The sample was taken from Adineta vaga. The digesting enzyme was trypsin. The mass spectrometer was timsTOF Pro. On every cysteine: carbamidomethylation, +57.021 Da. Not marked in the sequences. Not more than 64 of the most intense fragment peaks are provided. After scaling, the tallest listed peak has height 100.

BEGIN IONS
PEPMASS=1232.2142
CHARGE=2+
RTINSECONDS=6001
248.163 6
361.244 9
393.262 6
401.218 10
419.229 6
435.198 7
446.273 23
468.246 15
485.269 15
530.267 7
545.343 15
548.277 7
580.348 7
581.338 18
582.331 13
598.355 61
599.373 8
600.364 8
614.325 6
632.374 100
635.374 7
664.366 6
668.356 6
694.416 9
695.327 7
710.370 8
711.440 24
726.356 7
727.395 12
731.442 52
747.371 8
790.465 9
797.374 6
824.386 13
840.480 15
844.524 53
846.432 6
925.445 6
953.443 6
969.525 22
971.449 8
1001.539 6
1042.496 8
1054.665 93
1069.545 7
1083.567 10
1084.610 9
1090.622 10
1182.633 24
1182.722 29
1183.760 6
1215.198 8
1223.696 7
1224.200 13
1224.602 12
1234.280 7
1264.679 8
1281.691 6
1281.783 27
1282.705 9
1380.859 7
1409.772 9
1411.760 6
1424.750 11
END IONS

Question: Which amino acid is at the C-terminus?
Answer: That is arginine (R).

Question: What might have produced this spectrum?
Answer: GLISNILEENVVQPLLVSVSAIR - 99%

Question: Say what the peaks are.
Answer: [(446.27, "y4"), (545.34, "y5"), (632.37, "y6"), (731.44, "y7"), (844.52, "y8"), (1054.67, "y10"), (1182.72, "y11"), (1281.78, "y12"), (1380.86, "y13"), (1090.62, "y20^2"), (485.27, "b5"), (598.36, "b6"), (711.44, "b7"), (840.48, "b8"), (969.53, "b9"), (1083.57, "b10"), (1182.63, "b11"), (1409.77, "b13"), (468.25, "b5-NH3"), (580.35, "b6-H2O"), (694.42, "b7-NH3"), (1264.68, "b12-NH3"), (1223.70, "precursor-NH3^2"), (1224.20, "precursor-NH3^2 iso1")]

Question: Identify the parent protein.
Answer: T-complex protein 1 subunit delta (EDS130_LOCUS16495, A0A814J6Q6, Adineta ricciae), residues 507 to 529 (shared; other genes: 4).

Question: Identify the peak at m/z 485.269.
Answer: Ion: b5. m/z: 485.269. Corresponds to the first 5 residues (GLISN), charge 1+.